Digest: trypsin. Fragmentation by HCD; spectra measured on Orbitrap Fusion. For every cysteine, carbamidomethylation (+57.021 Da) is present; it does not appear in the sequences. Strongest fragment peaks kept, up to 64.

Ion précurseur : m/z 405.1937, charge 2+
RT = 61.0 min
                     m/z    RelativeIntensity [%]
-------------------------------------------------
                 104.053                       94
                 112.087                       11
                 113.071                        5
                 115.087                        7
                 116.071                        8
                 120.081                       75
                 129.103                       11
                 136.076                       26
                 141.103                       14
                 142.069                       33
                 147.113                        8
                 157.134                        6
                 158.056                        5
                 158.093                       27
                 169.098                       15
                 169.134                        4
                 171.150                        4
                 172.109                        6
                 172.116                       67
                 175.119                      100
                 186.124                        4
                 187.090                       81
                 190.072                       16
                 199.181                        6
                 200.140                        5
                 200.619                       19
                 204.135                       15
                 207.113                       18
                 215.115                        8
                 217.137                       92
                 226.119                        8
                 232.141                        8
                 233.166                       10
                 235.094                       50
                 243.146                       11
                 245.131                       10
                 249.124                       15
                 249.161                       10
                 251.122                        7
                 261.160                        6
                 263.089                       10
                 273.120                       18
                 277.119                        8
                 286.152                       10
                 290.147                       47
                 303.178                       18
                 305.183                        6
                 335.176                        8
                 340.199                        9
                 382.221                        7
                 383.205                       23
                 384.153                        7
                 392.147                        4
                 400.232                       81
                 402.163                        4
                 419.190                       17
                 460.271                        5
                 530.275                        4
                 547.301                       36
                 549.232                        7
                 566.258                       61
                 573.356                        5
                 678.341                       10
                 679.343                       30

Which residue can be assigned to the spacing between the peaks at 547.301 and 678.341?
Peak-to-peak difference 131.040; matches methionine (M), residue mass 131.040.

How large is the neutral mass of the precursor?
Subtract 1.00728 from the m/z and multiply the result by 2: 808.373 Da.

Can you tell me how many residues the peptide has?
Peptide length = 7 residues.

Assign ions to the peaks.
y(1)+ +R	175.119
y(2)+ +G	232.141
y(3)+ +A	303.178
y(4)+ +P	400.232
y(4)++	200.619
y(5)+ +F	547.301
y(6)+ +M	678.341
b(2)+ +MM	263.089
y(1)-NH3+	158.093
y(2)-NH3+	215.115
y(3)-NH3+	286.152
y(4)-H2O+	382.221
y(4)-NH3+	383.205
y(5)-NH3+	530.275
b(3)-H2O+	392.147
a(2)+	235.094
internal PA-CO	141.103
internal PA	169.098
internal PAG	226.119
internal FP	245.131
Imm-M	104.053
Imm-R-NH3	112.087
Imm-F	120.081

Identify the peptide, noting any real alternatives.
MMFPAGR
Confidence: very strong
Also possible: -

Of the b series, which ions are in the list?
b2.

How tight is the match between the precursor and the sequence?
Calculated m/z: 405.1935; error: +0.6 ppm.

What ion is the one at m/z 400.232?
The ion at m/z 400.232 is y(4)+, corresponding to the last 4 residues (PAGR), charge 1+.

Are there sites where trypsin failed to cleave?
Zero.